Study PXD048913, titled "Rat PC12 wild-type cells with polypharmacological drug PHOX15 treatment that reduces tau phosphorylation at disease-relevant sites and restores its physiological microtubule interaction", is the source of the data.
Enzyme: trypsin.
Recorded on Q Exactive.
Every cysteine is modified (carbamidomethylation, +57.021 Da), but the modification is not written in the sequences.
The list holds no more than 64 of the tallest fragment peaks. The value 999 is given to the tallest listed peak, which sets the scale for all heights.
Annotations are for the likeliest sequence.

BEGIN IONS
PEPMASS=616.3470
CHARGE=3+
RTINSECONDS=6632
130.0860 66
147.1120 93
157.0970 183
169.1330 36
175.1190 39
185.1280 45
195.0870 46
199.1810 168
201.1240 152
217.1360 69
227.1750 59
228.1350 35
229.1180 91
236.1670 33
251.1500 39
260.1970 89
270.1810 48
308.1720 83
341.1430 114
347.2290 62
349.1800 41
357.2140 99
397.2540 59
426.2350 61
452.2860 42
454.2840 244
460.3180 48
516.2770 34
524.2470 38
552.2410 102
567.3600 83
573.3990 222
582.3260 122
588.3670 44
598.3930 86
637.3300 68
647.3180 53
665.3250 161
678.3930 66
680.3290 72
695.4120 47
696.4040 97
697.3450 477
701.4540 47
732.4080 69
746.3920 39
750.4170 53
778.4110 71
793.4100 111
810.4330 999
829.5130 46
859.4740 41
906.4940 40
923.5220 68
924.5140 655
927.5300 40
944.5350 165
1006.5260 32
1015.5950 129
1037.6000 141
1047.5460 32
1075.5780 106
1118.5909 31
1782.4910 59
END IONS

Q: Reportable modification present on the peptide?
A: None.

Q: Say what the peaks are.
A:
- 810.4330: b7
- 924.5140: y8
- 697.3450: b6
- 454.2840: y4
- 199.1810: IL-CO internal
- 201.1240: a2
- 1037.6000: y9
- 341.1430: PEN internal
- 793.4100: b7-NH3
- 357.2140: b3
- 696.4040: y6
- 147.1120: y1
- 229.1180: b2
- 260.1970: y2
- 308.1720: IGH internal
- 567.3600: y5
- 680.3290: b6-NH3
- 923.5220: b8
- 130.0860: y1-NH3
- 678.3930: y6-H2O
- 397.2540: y3
- 227.1750: IL internal
- 195.0870: GH internal
- 349.1800: b6++
- 906.4940: b8-NH3
- 251.1500: HI internal
- 228.1350: NI internal

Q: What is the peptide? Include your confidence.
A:
* DLKPENILLDEIGHIK (very strong)

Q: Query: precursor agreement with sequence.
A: Error in ppm: -0.5 (calculated m/z 616.3473).